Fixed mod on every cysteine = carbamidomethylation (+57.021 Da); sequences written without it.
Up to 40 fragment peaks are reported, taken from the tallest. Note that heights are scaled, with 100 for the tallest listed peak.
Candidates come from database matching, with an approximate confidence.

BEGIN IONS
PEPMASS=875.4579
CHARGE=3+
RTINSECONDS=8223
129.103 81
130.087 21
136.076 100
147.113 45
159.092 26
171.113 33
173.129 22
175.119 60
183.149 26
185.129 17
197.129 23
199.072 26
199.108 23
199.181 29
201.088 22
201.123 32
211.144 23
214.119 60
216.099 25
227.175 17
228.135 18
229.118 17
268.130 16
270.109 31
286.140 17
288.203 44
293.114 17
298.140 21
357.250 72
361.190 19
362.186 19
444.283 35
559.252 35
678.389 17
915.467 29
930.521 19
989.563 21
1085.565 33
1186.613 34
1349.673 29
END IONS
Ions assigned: y1-H2O (129.10) | y1-NH3 (130.09) | immonium Y (136.08) | y1 (147.11) | b2-H2O (199.07) | int PTS-H2O (268.13) | int PTS (286.14) | b3-H2O (298.14) | y3 (357.25) | y4 (444.28) | y6 (678.39) | y9 (989.56)
Best match: ESVNYLVSQQNM[Oxidation]LLLPTSFSPLK (prob. 60%)

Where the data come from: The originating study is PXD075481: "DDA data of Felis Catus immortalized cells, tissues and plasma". Organism(s): Felis catus. Experimental condition: material: brain tissue; health: healthy. The enzyme used for digestion was trypsin. These are HCD spectra acquired on Q Exactive HF.